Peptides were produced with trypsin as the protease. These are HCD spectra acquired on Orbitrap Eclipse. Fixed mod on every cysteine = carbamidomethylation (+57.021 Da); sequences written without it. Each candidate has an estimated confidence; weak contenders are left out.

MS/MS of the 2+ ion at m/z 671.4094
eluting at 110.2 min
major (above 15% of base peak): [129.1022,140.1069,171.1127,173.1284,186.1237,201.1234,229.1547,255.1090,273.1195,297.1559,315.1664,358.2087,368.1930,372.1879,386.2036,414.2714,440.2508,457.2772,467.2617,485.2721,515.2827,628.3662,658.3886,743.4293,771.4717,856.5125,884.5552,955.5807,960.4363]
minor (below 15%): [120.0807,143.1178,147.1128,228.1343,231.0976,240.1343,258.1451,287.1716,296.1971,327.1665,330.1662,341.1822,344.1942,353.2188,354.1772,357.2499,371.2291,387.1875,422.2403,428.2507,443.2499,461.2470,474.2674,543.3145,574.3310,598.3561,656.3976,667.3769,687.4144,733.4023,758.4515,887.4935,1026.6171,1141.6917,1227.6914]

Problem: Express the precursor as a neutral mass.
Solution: 1340.804 Da, i.e. (m/z − 1.00728) × 2.

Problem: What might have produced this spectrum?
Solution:
  SLSGLILK[Propionyl]NNVK	high, 85%

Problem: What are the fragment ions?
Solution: y1-H2O = 129.1022, y1 = 147.1128, a2 = 173.1284, b2 = 201.1234, y2-NH3 = 229.1547, internal LSG-H2O = 240.1343, internal LSG = 258.1451, b4-H2O = 327.1665, internal LSGL = 371.2291, b5-H2O = 440.2508, y4 = 474.2674, b11²⁺ = 598.3561, y5 = 658.3886, y6 = 771.4717, y7 = 884.5552, y10 = 1141.6917

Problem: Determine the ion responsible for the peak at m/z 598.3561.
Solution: m/z 598.3561 represents b11²⁺, namely the first 11 residues (SLSGLILKNNV), charge 2+.

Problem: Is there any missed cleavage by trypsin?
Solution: None were missed.

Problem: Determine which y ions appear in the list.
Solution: y1, y4, y5, y6, y7 and y10.

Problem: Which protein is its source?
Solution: Transportin-1 (TNPO1, Q92973, Homo sapiens), residues 74 to 85; number of other genes with the same peptide: 1.